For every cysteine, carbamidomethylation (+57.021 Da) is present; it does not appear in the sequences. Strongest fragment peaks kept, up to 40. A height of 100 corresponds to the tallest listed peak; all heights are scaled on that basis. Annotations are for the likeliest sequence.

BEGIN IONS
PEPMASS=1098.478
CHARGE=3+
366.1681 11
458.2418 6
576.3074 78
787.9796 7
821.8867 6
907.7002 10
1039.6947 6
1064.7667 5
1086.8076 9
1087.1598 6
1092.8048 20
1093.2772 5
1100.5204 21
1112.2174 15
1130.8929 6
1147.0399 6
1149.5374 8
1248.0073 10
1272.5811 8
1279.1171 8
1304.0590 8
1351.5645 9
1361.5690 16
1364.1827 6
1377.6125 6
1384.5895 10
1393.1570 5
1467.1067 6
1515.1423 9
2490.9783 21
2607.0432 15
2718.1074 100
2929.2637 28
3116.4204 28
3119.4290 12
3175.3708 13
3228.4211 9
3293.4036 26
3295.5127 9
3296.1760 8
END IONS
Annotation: 366.17: y3 +VM[+15.9949]T | 576.31: y5 +PI | 2490.98: b21 | 2718.11: b23 +NL | 3175.37: y27-NH3 | 1092.80: precursor-NH3 3+ | 3293.40: precursor
Rank 1: TSGYLTTHTYCCSHGDFCNDINLPIVM[+15.9949]T
Chance of being right: 0.60
Close rivals: anything else (prob. 0.40)
Measured neutral mass: 3292.412 Da

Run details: The biological material was derived from Mus musculus. The sample: material: sperm from caudal epididymis; time: 8 weeks old; multiplexed genotypes: Tmem232 knockout and wild type. Enzyme: trypsin. Spectra were acquired on timsTOF Pro. These are deconvoluted peaks, so an ion of higher charge, the precursor included, can appear at its 1+ m/z.